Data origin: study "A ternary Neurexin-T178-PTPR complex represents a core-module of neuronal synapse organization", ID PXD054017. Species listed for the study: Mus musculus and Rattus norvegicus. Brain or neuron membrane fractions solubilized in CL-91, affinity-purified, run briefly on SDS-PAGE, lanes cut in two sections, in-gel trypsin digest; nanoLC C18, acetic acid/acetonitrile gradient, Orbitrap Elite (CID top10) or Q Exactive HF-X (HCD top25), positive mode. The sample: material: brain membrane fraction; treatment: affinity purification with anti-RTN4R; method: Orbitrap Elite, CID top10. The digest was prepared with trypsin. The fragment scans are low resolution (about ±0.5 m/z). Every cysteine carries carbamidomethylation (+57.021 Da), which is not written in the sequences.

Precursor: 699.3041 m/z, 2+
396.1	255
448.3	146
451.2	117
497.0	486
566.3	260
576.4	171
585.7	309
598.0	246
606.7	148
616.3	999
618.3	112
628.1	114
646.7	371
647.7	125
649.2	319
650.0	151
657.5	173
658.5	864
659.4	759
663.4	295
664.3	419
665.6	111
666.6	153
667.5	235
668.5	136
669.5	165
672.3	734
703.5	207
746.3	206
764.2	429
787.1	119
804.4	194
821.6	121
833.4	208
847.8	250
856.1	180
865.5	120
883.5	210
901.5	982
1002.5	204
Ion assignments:
* 448.3 = y4
* 616.3 = y6 +PA
* 703.5 = y7 +S
* 804.4 = y8 +T
* 901.5 = y9 +P
* 1002.5 = y10 +T
* 396.1 = b3 +(+27.99)-GYM(+15.99)
* 883.5 = y9-H2O
* 566.3 = a5 or y11-H2O(2+)
Candidates, best first:
  (+27.99)-GYM(+15.99)TPTSPAGSER 85%
Modified residues: formylation on the N-terminus and oxidation on M3; Error: +0.5 ppm; Matched intensity: 29%; Bonds covered: 6 of 12; Stretches of unproven order: G1-M3, P8-A9, G10-R13